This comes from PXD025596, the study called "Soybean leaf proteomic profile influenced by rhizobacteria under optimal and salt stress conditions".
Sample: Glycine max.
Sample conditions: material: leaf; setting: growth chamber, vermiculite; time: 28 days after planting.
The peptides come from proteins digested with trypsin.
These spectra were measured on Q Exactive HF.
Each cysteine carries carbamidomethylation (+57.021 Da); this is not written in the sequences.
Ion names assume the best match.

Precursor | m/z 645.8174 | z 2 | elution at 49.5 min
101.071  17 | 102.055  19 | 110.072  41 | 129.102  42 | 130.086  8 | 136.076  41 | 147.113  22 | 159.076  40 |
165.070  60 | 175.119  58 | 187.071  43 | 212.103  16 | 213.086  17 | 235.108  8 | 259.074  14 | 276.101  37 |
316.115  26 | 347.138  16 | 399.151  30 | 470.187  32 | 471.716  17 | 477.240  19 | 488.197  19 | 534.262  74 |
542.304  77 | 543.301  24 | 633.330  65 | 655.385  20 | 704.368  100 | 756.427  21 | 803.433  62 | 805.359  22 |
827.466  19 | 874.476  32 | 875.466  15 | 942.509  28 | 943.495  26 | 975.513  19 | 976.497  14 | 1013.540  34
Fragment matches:
mz,ion
175.119,y(1)
477.240,y(5)
534.262,y(6)
633.330,y(7)
704.368,y(8)
803.433,y(9)
874.476,y(10)
975.513,y(11)
187.071,b(2)
316.115,b(3)
488.197,b(5)
399.151,b(4)-H2O
470.187,b(5)-H2O
159.076,a(2)
102.055,imm(E)
Possible identities: {"DAETAVAVGGSSAR": "99%"}
Modifications: none | Molecular formula: C51H87N17O22 | Monoisotopic mass: 1289.6212 Da | Error: -0.7 ppm | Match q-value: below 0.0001 | From protein: Glycosyltransferase (LOC100804361, I1NFW9) | Organism: Glycine max | Residues the ladder does not order: D1-A2, G10-A13
Probable second peptide in the scan: M[Oxidation]QADATLPAAQR [z=2] - b(2) 276.101, b(3) 347.138, y(5) 542.304, y(6) 655.385, y(8) 827.466, y(10) 1013.540